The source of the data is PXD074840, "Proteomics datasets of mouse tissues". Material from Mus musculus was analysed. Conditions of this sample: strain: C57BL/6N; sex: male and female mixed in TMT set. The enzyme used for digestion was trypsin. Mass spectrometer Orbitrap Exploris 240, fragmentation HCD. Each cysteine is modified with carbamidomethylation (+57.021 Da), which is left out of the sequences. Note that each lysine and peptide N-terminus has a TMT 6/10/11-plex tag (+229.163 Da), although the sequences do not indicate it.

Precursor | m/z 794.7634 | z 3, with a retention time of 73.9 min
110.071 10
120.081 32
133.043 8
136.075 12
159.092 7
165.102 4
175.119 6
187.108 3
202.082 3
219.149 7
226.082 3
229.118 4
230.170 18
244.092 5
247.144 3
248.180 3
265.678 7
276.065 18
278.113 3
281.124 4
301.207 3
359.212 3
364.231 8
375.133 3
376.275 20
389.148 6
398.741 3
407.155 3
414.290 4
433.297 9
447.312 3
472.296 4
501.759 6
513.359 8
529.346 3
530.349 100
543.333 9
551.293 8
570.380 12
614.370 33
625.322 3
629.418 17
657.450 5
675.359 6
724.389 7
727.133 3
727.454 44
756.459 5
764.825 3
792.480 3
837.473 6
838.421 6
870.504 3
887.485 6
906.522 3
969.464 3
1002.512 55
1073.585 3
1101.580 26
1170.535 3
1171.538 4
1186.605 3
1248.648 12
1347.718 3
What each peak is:
- imm. F, 120.081
- imm. C(cam), 133.043
- imm. Y, 136.075
- int. VF-CO, 219.149
- int. EN-H2O, 226.082
- int. VE, 229.118
- intact tag, 230.170
- int. EN, 244.092
- int. VF, 247.144
- y3++, 265.678
- int. CD, 276.065
- int. NY, 278.113
- b1, 359.212
- int. CDV, 375.133
- y1, 376.275
- int. ICD, 389.148
- int. ENY, 407.155
- y2, 433.297
- b2, 472.296
- y3, 530.349
- b3, 543.333
- b4, 614.370
- y4, 629.418
- y16+++, 675.359
- b5, 727.454
- y5, 792.480
- b6, 887.485
- y6, 906.522
- b7, 1002.512
- a8, 1073.585
- b8, 1101.580
- b9, 1248.648
- b10, 1347.718
Potential peptides:
- ELAAICDVFVENYVPGK, secure, 99%
Modified residues: only the fixed ones
Error: -1.0 ppm
Matched intensity: 76%
Bonds covered: 16 of 16
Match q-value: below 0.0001
Precursor neutral mass: 2381.268 Da